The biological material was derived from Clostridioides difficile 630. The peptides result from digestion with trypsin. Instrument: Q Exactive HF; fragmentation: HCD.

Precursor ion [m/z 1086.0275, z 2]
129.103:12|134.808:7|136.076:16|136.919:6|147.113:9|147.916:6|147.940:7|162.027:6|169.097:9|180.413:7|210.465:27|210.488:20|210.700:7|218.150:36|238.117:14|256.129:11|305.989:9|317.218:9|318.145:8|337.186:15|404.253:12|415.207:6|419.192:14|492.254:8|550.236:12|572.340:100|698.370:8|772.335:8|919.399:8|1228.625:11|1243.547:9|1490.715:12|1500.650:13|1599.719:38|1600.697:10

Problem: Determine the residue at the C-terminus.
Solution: Lysine, symbol K.

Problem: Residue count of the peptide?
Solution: It has 19 residues.

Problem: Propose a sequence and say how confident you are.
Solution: ATYTMIFDHYEQVPASVAK
Probability correct: 0.99

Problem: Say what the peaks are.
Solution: 572.340 y6; 1599.719 b13; 218.150 y2; 136.076 imm Y; 238.117 int. PAS-H2O; 419.192 b4-H2O; 1500.650 b12; 404.253 y4; 550.236 b5-H2O; 129.103 y1-H2O; 1490.715 y13; 256.129 int. PAS; 1228.625 y11; 1243.547 b10; 147.113 y1; 169.097 int. PA; 317.218 y3; 318.145 b3-H2O; 919.399 b16-NH3^2

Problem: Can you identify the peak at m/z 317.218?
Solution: m/z 317.218: y3, the last 3 residues (VAK), charge 1+.